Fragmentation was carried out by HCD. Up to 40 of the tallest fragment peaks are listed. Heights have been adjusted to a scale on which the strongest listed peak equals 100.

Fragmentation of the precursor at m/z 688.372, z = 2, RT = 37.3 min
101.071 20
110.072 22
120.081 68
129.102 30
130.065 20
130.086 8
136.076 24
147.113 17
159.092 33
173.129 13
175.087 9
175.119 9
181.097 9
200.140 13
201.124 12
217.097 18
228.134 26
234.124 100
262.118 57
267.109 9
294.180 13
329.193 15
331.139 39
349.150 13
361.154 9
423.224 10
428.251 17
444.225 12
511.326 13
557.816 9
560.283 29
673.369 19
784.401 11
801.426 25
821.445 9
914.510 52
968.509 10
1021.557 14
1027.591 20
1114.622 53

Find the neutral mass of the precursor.
Evaluating 2 × (m/z − 1.00728) gives 1374.729 Da.

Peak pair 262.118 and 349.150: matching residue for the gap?
A difference of 87.032 is observed; it matches serine (S), residue mass 87.032.

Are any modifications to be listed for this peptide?
No modification to report.

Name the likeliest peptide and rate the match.
  NFSILQLHEFK (confidence 99%)

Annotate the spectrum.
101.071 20 immonium Q
110.072 22 immonium H
120.081 68 immonium F
129.102 30 y1-H2O
130.065 20 ?
130.086 8 y1-NH3
136.076 24 ?
147.113 17 y1
159.092 33 ?
173.129 13 int(SI-CO)
175.087 9 ?
175.119 9 ?
181.097 9 ?
200.140 13 ?
201.124 12 int(SI)
217.097 18 ?
228.134 26 ?
234.124 100 a2
262.118 57 b2
267.109 9 int(HE)
294.180 13 y2
329.193 15 ?
331.139 39 b3-H2O
349.150 13 b3
361.154 9 ?
423.224 10 y3
428.251 17 ?
444.225 12 b4-H2O
511.326 13 ?
557.816 9 y9++
560.283 29 y4
673.369 19 y5
784.401 11 y6-NH3
801.426 25 y6
821.445 9 ?
914.510 52 y7
968.509 10 ?
1021.557 14 ?
1027.591 20 y8
1114.622 53 y9